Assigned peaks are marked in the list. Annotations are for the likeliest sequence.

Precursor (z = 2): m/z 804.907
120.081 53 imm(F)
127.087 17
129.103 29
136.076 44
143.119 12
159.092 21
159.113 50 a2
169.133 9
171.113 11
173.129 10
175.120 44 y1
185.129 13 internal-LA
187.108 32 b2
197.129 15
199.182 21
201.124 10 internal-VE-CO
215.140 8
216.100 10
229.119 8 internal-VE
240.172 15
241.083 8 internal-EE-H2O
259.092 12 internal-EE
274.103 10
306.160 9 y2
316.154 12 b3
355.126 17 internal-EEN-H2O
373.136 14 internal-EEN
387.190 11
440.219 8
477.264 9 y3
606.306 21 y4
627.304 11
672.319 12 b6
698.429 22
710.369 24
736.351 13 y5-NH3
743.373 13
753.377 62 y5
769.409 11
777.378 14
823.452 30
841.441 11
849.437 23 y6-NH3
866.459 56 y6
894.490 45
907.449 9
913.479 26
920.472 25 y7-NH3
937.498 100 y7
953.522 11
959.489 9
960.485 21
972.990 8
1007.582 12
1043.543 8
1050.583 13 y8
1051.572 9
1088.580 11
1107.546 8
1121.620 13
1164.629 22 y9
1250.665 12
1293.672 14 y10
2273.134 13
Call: SVEENLALFEK(+43.01)MR
Match confidence: high
Modifications: carbamylation on K11 | Chemical formula: C69H113N19O23S | Share of listed intensity explained: 52% | Bonds covered: 11 of 12 | Protein: Glutamine--tRNA ligase (glnS, A0ABD0BRV9) | Taxon: Enterobacter cloacae | Order not shown by the fragments: S1-V2

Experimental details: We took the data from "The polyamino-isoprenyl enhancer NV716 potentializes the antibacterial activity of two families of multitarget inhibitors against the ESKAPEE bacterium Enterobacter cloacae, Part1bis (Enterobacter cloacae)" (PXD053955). Material from Enterobacter cloacae was analysed. Conditions of this sample: strain: ATCC 23355; material: cell lysate; extract: streptavidin enrichment of click-labelled proteins. The enzyme used for digestion was trypsin. The mass spectrometer used for acquisition was Q Exactive Plus. Fragment m/z values are singly charged equivalents where a charge could be assigned, and as recorded otherwise.